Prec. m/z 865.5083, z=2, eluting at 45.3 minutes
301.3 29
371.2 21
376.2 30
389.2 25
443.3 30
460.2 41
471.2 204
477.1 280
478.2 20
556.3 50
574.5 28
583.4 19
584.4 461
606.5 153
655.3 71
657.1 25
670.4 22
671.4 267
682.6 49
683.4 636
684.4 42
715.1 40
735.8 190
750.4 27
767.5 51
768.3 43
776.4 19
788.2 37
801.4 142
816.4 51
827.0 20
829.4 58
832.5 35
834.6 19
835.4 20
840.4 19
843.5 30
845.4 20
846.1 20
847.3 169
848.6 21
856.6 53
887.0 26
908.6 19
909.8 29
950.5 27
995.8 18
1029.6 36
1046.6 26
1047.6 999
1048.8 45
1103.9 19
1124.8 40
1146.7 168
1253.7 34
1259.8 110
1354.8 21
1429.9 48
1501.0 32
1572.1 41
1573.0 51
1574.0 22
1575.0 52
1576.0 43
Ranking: {"(+229.16)-AK(+42.01)LVPSQEETK(+229.16)": "99%"}
Mods: a TMT 6/10/11-plex tag on the N-terminus, acetylation on K2 and a TMT 6/10/11-plex tag on K11 | Elemental formula: C71[13C]8H134N16[15N]2O24 | Precursor mass error: -0.4 ppm | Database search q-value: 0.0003 | Observed mass: 1729.002 Da | Order not fixed by the main ion series: S6-Q7
Annotation: [(1047.6, "y7"), (683.4, "b4"), (584.4, "b3"), (477.1, "y2"), (471.2, "b2"), (735.8, "y4"), (1146.7, "y8"), (606.5, "y3"), (1259.8, "y9"), (856.6, "p-H2O^2"), (1429.9, "y10"), (1048.8, "y7 13C"), (684.4, "b4 13C"), (1124.8, "b8"), (1029.6, "y7-H2O"), (1253.7, "b9"), (443.3, "a2"), (376.2, "y1"), (301.3, "b1"), (950.5, "y6"), (1354.8, "b10"), (478.2, "y2 13C"), (845.4, "y5-H2O"), (995.8, "b7")]

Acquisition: The sample originates from Homo sapiens. Sample details: material: cells; health: high grade serous ovarian cancer; extract: acetyl-lysine peptide enrichment (acetylome); multiplexed conditions: cell line pairs (platinum-sensitive and resistant), carboplatin 8 h, 24 h or vehicle, plus bridge channel. The digest was prepared with trypsin. Precursors were fragmented using CID; instrument: Orbitrap Fusion. The fragment scans are low resolution (about ±0.5 m/z).